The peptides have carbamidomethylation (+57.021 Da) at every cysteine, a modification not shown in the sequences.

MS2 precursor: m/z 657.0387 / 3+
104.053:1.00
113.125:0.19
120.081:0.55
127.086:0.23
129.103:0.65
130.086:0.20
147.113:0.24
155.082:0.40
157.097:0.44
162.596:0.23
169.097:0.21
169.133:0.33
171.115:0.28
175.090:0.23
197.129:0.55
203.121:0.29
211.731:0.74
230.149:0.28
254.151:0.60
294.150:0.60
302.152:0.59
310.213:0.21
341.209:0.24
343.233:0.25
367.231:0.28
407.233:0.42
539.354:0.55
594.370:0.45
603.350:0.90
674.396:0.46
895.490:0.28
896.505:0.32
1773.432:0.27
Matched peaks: 147.113 is y1+, 294.150 is y2+, 407.233 is y3+, 603.350 is y5+, 674.396 is y6+, 157.097 is b2+, 594.370 is b7+, 895.490 is b10+, 130.086 is y1-NH3+, 230.149 is y2-CH4SO+, 343.233 is y3-CH4SO+, 539.354 is y5-CH4SO+, 129.103 is a2+, 127.086 is internal PG-CO, 155.082 is internal PG, 169.097 is internal AP, 169.133 is internal PV-CO, 171.115 is internal VA, 197.129 is internal PV, 254.151 is internal PGV, 302.152 is internal PFG, 310.213 is internal VLP, 104.053 is Imm-M, 120.081 is Imm-F
Proposed peptides: {"VGAPGVLPFGVAMVAPVIM(+15.99)K": "90%"}
Precursor error: +0.1 ppm; Cleavages seen: 8 of 19; Protein: Acyl-CoA dehydrogenase (H16_A1067, Q0KCR3); Position in protein: 84-103; Precursor neutral mass: 1968.094 Da; Order not shown by the fragments: V1-G2, A3-L7, P8-G10, V11-V14, P16-V17

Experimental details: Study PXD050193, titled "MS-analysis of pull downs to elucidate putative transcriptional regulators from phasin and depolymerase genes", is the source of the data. Species: Cupriavidus necator H16. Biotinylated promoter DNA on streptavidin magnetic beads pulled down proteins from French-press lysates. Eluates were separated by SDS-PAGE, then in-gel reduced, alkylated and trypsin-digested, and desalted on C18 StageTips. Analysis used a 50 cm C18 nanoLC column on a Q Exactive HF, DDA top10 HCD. The sample: strain: Re2058/pCB113 (derived from H16); material: promoter pull-down eluate from crude protein extract; medium: mineral salts medium with canola oil and urea; treatment: promoter DNA pull-down. The enzyme used for digestion was trypsin. The instrument was Q Exactive HF. Processing: isotope clusters collapsed and converted to charge 1; other peaks left as measured.